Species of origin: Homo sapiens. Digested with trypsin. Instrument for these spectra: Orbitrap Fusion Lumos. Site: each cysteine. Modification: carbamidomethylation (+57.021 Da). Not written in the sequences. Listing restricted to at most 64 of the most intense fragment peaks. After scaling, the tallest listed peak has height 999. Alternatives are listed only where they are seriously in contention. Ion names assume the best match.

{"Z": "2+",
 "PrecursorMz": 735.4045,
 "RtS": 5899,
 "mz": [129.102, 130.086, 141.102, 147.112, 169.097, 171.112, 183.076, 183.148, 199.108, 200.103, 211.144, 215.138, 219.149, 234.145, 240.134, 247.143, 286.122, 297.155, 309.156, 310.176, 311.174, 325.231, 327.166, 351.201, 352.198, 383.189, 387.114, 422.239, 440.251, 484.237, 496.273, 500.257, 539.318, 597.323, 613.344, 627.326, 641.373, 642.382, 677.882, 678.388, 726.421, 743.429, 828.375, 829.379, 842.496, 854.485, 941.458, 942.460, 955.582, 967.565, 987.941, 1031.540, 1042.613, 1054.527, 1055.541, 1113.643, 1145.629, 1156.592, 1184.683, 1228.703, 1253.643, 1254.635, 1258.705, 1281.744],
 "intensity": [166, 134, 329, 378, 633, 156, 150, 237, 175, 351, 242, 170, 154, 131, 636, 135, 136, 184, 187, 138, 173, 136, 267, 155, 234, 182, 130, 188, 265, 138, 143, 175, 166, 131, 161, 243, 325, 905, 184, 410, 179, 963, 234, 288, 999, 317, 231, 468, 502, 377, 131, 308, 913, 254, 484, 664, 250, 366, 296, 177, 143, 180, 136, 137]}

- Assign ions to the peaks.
  y1 = 147.11 | y6 = 642.38 | y7 = 743.43 | y8 = 842.50 | y9 = 955.58 | y10 = 1042.61 | y11 = 1113.64 | y12 = 1184.68 | y13 = 1281.74 | y13^2 = 641.37 | b3 = 286.12 | y1-18 = 129.10 | y1-17 = 130.09 | internal PAA = 240.13 | internal PAAS = 327.17 | internal PADV = 383.19 | internal PAASL = 440.25 | internal PADVI = 496.27 | internal PAASLV = 539.32

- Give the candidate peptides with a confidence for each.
  GMPAASLVTPADVIK
Reliability: high